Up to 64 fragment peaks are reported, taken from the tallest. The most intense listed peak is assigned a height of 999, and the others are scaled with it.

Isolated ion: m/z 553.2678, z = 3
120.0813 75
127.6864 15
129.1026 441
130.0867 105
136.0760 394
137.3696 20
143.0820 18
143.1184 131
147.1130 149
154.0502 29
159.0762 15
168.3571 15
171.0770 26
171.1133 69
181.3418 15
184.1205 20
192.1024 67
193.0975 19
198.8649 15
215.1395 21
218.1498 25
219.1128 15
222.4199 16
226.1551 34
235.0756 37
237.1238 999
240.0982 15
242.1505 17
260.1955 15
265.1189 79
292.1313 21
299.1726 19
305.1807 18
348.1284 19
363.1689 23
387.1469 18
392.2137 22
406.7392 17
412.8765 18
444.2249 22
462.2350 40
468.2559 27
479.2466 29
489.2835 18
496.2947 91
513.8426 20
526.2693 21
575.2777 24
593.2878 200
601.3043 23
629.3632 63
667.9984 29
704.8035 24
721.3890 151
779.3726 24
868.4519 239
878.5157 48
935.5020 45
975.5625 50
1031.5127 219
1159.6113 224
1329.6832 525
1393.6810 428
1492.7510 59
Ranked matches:
#1 TYSM[+15.9949]KYFKNSSSAK - 0.99
Mods: oxidation on M4
Elemental formula: C73H112N18O24S
Calculated monoisotopic mass: 1656.7818 Da
Cleavages seen: 11 of 13
Protein match: Versican core protein (VCAN, P13611)
Location: 3361-3374
Identified fragments: 120.0813: imm. F | 129.1026: y(1)-H2O | 130.0867: y(1)-NH3 | 136.0760: imm. Y | 147.1130: y(1) | 159.0762: internal SA | 218.1498: y(2) | 235.0756: internal SM[+15.9949] | 237.1238: a(2) | 265.1189: b(2) | 305.1807: y(3) | 363.1689: internal SM[+15.9949]K | 392.2137: y(4) | 479.2466: y(5) | 575.2777: y(6)-H2O | 593.2878: y(6) | 721.3890: y(7) | 868.4519: y(8) | 1031.5127: y(9) | 1159.6113: y(10) | 1329.6832: y(12)-CH4SO | 1393.6810: y(12) | 1492.7510: y(13)-CH4SO

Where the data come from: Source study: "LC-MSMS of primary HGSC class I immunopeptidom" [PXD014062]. Species of origin: Homo sapiens. Experimental condition: material: ovarian tumor tissue; clinical group: high-grade serous ovarian carcinoma; extract: MHC class I immunoprecipitated peptides (W6/32). The spectra come from peptides that were not subjected to protease digestion. The instrument used was Q Exactive HF.